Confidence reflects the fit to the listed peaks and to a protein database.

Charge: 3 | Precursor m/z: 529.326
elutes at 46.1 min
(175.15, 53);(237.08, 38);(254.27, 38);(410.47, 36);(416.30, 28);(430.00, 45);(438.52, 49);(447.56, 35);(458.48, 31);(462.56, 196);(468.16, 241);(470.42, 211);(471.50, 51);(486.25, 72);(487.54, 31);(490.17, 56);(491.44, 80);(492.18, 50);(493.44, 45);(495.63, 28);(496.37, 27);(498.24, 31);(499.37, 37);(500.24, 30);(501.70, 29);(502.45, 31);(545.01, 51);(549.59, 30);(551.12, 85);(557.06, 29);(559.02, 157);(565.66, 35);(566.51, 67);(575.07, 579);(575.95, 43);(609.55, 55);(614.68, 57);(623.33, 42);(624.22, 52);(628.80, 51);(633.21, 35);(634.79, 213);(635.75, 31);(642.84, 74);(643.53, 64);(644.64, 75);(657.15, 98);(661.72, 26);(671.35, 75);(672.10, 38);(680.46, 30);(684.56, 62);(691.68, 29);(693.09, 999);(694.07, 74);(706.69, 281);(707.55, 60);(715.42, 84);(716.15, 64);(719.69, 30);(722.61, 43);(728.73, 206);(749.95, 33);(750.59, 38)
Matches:
- IAPRPASGPLRPVVR	90%
PTMs: none; Formula: C71H124N24O17; Share of listed intensity explained: 29%; Bonds covered: 5 of 14; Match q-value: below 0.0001; From protein: Large ribosomal subunit protein eL13 (RPL13, Q56JZ1); Species: Bos taurus; Neutral mass: 1584.956 Da; Stretches of unproven order: I1-A2, P3-R4, P5-R11, P12-V13
Peak identities: 575.07 -> y11++; 706.69 -> b14++; 468.16 -> y13+++; 470.42 -> y4; 559.02 -> b11++; 657.15 -> b13++; 175.15 -> y1; 471.50 -> y4 M+1

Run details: Source species: Bos taurus. Sample conditions: material: follicular fluid extracellular vesicles; setting: small antral follicles 3-6 mm; extract: SDS-PAGE 10 bands, in-gel trypsin digest. The sample was digested using trypsin. The experiment used LTQ Orbitrap Velos as its mass spectrometer. Fragments were measured at unit resolution, so match them within 0.5 m/z.